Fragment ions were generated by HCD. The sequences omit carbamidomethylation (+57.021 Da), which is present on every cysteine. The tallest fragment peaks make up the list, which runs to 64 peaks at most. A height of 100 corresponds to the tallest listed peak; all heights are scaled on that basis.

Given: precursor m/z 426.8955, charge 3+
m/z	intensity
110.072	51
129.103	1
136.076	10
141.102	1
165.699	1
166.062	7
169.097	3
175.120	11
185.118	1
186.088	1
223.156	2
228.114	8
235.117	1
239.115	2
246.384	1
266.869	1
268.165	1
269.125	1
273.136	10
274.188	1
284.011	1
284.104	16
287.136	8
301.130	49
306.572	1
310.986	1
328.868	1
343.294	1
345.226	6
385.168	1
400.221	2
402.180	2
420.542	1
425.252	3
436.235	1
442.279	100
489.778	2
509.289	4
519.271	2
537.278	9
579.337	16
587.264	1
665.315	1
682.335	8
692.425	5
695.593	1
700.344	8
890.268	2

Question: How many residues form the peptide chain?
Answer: The peptide is 11 residues long.

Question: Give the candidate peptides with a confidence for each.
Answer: YHTGQLHPAVR, probability 99%

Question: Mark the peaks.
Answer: 175.12 -> y1, 274.19 -> y2, 345.23 -> y3, 442.28 -> y4, 579.34 -> y5, 692.43 -> y6, 489.78 -> y9 2+, 301.13 -> b2, 402.18 -> b3, 587.26 -> b5, 700.34 -> b6, 425.25 -> y4-NH3, 682.34 -> b6-H2O, 273.14 -> a2, 141.10 -> int PA-CO, 169.10 -> int PA, 186.09 -> int GQ, 239.12 -> int HT, 268.17 -> int PAV, 269.13 -> int TGQ-H2O, 287.14 -> int TGQ, 400.22 -> int TGQL, 436.24 -> int GQLH, 110.07 -> imm(H), 136.08 -> imm(Y)

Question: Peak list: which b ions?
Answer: b2, b3, b5 and b6.

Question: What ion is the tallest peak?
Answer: The ion observed at m/z 442.279 is y4. It represents the last 4 residues (PAVR), charge 1+.